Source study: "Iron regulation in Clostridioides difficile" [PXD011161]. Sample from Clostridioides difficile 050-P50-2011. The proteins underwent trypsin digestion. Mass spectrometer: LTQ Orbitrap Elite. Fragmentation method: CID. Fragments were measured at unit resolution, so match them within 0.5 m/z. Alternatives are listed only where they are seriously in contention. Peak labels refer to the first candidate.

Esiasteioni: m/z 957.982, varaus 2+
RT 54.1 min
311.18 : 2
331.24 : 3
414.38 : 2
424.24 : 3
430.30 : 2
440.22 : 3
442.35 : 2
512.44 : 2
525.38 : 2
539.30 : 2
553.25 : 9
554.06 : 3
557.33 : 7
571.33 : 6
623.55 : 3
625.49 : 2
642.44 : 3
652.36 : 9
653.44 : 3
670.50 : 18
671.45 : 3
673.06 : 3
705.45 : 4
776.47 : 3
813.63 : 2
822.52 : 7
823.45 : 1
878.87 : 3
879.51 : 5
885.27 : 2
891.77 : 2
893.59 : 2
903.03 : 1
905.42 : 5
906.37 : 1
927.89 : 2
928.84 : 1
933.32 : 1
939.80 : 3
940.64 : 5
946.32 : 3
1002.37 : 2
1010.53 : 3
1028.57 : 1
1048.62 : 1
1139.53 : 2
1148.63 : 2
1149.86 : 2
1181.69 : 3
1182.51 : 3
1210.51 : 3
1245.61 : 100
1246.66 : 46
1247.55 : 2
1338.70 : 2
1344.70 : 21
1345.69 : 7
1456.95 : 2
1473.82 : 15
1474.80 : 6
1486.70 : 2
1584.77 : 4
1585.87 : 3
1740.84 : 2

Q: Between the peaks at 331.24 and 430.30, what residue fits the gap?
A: Here the gap is 99.06, a match for valine (V) with its residue mass of 99.07.

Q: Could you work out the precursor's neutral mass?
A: From (m/z − 1.00728) × 2 we get 1913.949 Da.

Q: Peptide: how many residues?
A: It has 18 residues.

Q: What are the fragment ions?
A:
1245.61: y11+
1246.66: y11+ iso1
1344.70: y12+
670.50: b7+
1473.82: y13+
652.36: b7-H2O+
553.25: b6-H2O+
1345.69: y12+ iso1
822.52: y15++
571.33: b6+
1474.80: y13+ iso1
905.42: y8+
1584.77: b15+
705.45: y6+
642.44: a7+
1585.87: b15+ iso1
673.06: y12++
653.44: b7-H2O+ iso1
1010.53: b10+
1210.51: b12+
776.47: y7+
671.45: b7+ iso1
623.55: y11++
878.87: y16++
331.24: y3+
554.06: b6-H2O+ iso1
424.24: b5-H2O+
414.38: a5+
430.30: y4+
1148.63: y10+
311.18: b4-H2O+
1338.70: b13+
1740.84: b17+
906.37: y8+ iso1

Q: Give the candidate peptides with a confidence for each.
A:
#1 SAIGIEVPNEEAQM(+15.99)VGVR: 0.99

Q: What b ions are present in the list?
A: b6, b7, b10, b12, b13, b15 and b17.

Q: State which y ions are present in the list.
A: y3, y4, y6, y7, y8, y10, y11, y12, y13, y15 and y16.